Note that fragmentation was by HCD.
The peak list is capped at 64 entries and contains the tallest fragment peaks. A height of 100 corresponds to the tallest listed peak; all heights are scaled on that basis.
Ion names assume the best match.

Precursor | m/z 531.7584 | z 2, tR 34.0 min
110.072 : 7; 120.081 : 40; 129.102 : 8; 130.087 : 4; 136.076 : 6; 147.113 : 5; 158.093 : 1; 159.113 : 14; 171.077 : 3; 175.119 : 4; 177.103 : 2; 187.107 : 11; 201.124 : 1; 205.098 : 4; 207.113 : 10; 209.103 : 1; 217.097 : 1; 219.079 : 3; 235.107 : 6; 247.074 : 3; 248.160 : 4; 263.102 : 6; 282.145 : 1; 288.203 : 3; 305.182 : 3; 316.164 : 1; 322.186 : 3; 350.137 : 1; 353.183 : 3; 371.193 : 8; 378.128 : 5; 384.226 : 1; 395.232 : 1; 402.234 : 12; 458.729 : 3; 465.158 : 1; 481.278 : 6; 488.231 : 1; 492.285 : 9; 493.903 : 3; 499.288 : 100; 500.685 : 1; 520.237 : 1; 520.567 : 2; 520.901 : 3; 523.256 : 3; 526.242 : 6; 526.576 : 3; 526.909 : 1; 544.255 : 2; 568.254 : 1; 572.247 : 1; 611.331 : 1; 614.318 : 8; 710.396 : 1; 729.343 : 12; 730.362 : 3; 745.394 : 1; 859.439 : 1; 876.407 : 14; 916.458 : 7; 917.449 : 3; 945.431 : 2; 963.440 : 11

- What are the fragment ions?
  147.11 [y1 +K]; 305.18 [y3 +SA]; 402.23 [y4 +P]; 499.29 [y5 +P]; 614.32 [y6 +D]; 729.34 [y7 +D]; 876.41 [y8 +F]; 963.44 [y9 +S]; 187.11 [b2 +VS]; 129.10 [y1-H2O]; 130.09 [y1-NH3]; 201.12 [y2-NH3]; 384.23 [y4-H2O]; 481.28 [y5-H2O]; 945.43 [y9-H2O]; 316.16 [b3-H2O]; 159.11 [a2]; 207.11 [internal SF-CO]; 217.10 [internal SF-H2O]; 235.11 [internal SF]; 263.10 [internal FD]; 282.15 [internal PPS]; 350.14 [internal SFD]; 353.18 [internal PPSA]; 378.13 [internal FDD]; 465.16 [internal SFDD]; 120.08 [Imm-F]

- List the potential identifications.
  VSFDDPPSAK 99%

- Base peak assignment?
  m/z 499.288: y5, the last 5 residues (PPSAK), charge 1+.

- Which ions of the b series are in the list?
  b2.

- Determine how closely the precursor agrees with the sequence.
  The computed m/z is 531.7587; the error is therefore -0.7 ppm.

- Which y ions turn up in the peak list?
  y1, y3, y4, y5, y6, y7, y8 and y9.